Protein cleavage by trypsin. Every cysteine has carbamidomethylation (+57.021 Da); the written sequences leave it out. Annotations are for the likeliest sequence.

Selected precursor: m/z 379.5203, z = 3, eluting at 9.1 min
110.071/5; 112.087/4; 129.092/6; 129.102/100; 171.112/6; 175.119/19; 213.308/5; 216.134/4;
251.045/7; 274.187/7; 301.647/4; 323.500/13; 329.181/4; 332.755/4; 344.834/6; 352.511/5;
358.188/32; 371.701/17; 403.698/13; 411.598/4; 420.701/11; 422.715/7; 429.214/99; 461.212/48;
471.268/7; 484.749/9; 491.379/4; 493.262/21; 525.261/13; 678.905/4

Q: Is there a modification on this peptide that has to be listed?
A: Yes, namely oxidation on M7.

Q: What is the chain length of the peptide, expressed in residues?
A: 9 residues.

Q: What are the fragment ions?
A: 175.119 = y1, 274.187 = y2, 403.698 = y6^2+, 461.212 = y7^2+, 525.261 = y8^2+, 216.134 = b2, 301.647 = b5^2+, 471.268 = y4-CH4SO, 371.701 = y6-CH4SO^2+, 429.214 = y7-CH4SO^2+, 493.262 = y8-CH4SO^2+, 358.188 = parent-CH4SO^3+, 112.087 = R-NH3 immonium

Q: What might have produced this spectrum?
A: SKDRDNM(ox)VR
Posterior probability: 99%

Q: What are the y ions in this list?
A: y1, y2, y6, y7 and y8.

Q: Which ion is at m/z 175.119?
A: m/z 175.119 is due to y1, that is, the last residue (R), charge 1+.

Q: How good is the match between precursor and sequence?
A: The theoretical m/z is 379.5207, which gives an error of -1.2 ppm.